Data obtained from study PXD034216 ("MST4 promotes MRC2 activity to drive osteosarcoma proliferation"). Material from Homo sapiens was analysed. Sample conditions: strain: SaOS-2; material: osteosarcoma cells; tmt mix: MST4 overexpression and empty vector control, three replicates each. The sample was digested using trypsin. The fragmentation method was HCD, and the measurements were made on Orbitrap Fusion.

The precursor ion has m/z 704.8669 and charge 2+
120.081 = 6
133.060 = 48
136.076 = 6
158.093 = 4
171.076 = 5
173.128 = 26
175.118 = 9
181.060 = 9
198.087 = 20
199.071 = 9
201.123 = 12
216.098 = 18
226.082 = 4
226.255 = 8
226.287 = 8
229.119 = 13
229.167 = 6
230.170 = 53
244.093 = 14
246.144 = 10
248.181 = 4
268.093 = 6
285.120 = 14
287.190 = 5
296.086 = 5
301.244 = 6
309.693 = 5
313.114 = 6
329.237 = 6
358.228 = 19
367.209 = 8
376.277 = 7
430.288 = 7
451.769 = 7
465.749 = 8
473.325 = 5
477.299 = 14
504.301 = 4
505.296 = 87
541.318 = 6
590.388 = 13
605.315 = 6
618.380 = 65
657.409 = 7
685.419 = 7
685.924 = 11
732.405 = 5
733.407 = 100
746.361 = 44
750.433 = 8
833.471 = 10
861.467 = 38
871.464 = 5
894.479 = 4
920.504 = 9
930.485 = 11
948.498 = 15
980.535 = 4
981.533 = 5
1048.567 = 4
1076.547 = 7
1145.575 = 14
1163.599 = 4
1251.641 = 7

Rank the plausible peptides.
(+229.16)-GAFIDQSQSLN 0.99

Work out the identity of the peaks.
b5 = 733.407; b3 = 505.296; b4 = 618.380; intact tag = 230.170; y1 = 133.060; b6 = 861.467; internal-SL-CO = 173.128; internal-QS-H2O = 198.087; b2 = 358.228; internal-QS = 216.098; b7 = 948.498; a3 = 477.299; b9-H2O = 1145.575; internal-DQ = 244.093; y2-NH3 = 229.119; a4 = 590.388; internal-SL = 201.123; b7-H2O = 930.485; y2 = 246.144; a6 = 833.471; a7 = 920.504; b8 = 1076.547; imm F = 120.081; b1 = 287.190; a8 = 1048.567

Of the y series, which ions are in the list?
y1 and y2.

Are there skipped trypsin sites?
None.